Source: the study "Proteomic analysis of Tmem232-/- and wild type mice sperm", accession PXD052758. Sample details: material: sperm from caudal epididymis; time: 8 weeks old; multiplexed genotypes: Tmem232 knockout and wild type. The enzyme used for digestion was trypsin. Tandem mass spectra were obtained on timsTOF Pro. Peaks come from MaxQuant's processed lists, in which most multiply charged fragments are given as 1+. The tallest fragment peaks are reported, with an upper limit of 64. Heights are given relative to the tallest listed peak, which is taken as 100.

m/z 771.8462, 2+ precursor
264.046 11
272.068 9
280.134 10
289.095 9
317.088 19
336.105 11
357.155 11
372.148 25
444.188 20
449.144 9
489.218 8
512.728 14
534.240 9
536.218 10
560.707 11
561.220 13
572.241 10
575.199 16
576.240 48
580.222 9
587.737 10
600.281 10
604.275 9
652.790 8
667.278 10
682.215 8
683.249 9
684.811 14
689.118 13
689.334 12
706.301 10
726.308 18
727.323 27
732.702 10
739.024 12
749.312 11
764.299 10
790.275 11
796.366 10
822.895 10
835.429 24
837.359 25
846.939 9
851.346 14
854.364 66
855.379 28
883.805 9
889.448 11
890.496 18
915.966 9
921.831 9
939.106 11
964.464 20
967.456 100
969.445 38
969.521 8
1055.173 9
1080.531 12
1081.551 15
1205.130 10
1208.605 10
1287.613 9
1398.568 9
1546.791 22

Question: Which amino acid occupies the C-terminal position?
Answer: Lysine, i.e. K.

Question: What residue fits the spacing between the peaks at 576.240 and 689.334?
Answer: The peaks are 113.094 apart, matching leucine or isoleucine (L/I) with residue mass 113.084.

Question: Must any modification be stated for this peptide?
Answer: Yes. On the peptide: carbamidomethylation on C3.

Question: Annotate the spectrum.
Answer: 317.088 b3-H2O; 561.220 y5-H2O; 576.240 b5; 684.811 y11²⁺; 689.334 b6; 726.308 y6; 837.359 y7-NH3; 854.364 y7; 964.464 b8; 967.456 y8; 1080.531 y9; 1208.605 y10

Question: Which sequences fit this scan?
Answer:
1. SSC[+57.0215]QIIQFMEGDK | 0.99

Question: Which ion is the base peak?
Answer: m/z 967.456 is due to y8, that is, the last 8 residues (IQFMEGDK), charge 1+.